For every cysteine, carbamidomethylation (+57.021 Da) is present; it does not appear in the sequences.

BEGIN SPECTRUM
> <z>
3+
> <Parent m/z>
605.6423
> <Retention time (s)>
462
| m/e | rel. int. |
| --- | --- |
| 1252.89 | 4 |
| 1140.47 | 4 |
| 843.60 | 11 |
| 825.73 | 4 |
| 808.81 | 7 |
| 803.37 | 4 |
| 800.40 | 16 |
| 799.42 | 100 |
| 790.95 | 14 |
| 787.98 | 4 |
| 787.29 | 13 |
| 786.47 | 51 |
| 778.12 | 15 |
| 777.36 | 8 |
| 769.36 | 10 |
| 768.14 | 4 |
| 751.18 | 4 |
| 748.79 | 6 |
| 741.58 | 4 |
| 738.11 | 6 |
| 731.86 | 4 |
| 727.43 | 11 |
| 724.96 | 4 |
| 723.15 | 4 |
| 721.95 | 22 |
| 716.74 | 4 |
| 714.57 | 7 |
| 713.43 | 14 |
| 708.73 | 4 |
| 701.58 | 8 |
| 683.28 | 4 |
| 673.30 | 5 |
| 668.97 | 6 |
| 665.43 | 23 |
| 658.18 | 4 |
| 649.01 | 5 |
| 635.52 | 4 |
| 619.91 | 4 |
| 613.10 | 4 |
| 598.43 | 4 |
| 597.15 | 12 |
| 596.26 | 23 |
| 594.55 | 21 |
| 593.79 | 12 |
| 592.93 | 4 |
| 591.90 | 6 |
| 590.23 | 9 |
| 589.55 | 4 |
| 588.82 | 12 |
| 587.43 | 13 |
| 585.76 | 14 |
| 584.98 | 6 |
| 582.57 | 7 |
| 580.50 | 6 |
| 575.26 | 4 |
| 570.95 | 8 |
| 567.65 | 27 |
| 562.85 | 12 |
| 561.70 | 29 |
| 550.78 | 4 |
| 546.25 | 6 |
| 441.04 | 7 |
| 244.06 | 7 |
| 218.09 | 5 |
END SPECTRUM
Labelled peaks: 218.09: y2+ +AK; 546.25: y5+ +KAE; 803.37: y7+ +QE; 665.43: y11++; 721.95: y12++ +L; 786.47: y13++ +E; 567.65: y14+++ +Q; 244.06: b2+ +DQ; 1140.47: b9+; 570.95: b9++; 635.52: b10++ +E; 799.42: b13++ +KAE
Best candidate: DQELNRQQQEKAEAK
Confidence: 99%
Close rivals: none
Modified residues: none
Formula: C73H123N25O29
Calculated monoisotopic mass: 1813.8919 Da
Intensity explained: 38%
Bonds covered: 8 of 14
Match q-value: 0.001
Observed mass: 1813.905 Da
Order taken from the database: N5-Q8, K11-E13, A14-K15

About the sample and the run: The proteins underwent trypsin digestion. Mass spectrometer LTQ Orbitrap, fragmentation CID. The fragment scans are low resolution (about ±0.5 m/z).